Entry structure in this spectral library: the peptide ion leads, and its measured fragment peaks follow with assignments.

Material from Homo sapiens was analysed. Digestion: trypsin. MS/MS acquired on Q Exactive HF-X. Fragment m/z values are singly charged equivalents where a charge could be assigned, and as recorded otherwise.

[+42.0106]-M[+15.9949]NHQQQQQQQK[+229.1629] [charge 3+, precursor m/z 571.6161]
101.0710/8 = Imm-Q
110.0713/13 = Imm-H
112.0869/5
115.0864/4
116.0706/2
133.0430/3
136.0758/7
158.0925/5
175.1191/27
190.0536/12 = b1
192.1130/3
195.0764/3
212.1030/3
214.5409/3
214.5498/11
223.0716/2
227.1029/2
230.0774/2
230.1702/17 = tag ion
240.0980/15 = b2-CH4SO
252.1093/3
257.1248/3
262.1512/11
299.6736/2
349.1396/3 = b5++
351.1300/3
376.2756/20 = y1
380.1682/2 = internal-NHQ
401.2148/8
441.1553/3 = b3
458.1825/2
471.2702/3
487.3080/5 = y2-NH3
504.3345/18 = y2
505.2166/3 = b4-CH4SO
508.2268/2 = internal-NHQQ
514.2850/2
532.5251/2
539.7796/5
544.3232/3
562.7740/6
563.2489/3
569.2147/4 = b4
586.2399/2
615.3665/6 = y3-NH3
632.3948/8 = y3
633.2745/3 = b5-CH4SO
650.2525/2
672.3355/2
697.2742/6 = b5
715.3844/3
743.4258/3 = y4-NH3
760.4516/3 = y4
821.3798/3
825.3322/4 = b6
840.4554/7
881.4217/3
984.4153/13
986.4236/16
1141.6049/8
1142.5428/100
1180.5966/3
1251.6392/2
1413.6383/3
Match confidence: 99%